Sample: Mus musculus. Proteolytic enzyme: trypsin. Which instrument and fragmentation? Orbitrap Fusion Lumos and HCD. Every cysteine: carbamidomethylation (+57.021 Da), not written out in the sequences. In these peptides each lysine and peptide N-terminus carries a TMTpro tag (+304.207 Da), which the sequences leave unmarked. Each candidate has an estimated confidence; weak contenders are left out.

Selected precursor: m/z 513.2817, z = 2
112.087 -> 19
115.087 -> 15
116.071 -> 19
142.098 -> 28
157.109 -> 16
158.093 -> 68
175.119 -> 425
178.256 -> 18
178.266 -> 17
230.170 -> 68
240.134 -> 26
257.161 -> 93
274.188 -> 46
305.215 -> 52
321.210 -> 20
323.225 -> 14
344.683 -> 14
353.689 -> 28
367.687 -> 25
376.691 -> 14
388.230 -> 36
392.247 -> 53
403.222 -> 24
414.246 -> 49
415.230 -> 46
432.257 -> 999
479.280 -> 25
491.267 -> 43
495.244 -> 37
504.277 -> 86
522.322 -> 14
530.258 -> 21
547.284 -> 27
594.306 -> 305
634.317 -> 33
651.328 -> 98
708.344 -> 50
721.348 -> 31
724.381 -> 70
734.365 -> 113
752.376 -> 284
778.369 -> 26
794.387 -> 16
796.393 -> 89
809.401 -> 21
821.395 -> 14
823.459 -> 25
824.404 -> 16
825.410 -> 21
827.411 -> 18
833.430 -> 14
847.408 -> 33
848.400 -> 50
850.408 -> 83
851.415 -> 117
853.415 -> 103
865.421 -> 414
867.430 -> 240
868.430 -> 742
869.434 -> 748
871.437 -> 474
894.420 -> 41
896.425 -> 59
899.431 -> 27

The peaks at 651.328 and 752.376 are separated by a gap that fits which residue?
For a gap of 101.048, the match is threonine (T), with residue mass 101.048.

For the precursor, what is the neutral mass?
It comes to 1024.549 Da, via (m/z − 1.00728) × 2.

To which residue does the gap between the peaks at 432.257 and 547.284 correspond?
A gap of 115.027 fits aspartate (D), residue mass 115.027.

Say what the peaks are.
y1 +R	175.119
y2 +V	274.188
y4 +GT	432.257
y5 +D	547.284
y6 +S	634.317
b1 +S	392.247
b2 +S	479.280
b3 +D	594.306
b4 +G	651.328
b5 +T	752.376
y1-H2O	157.109
y1-NH3	158.093
y2-NH3	257.161
y4-H2O	414.246
y4-NH3	415.230
y5-NH3	530.258
b5-H2O	734.365
b6-H2O	833.430
a5	724.381
precursor-H2O 2+	504.277
immonium R-NH3	112.087
intact tag	305.215

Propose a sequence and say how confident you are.
SSDGTVR
Confidence: confident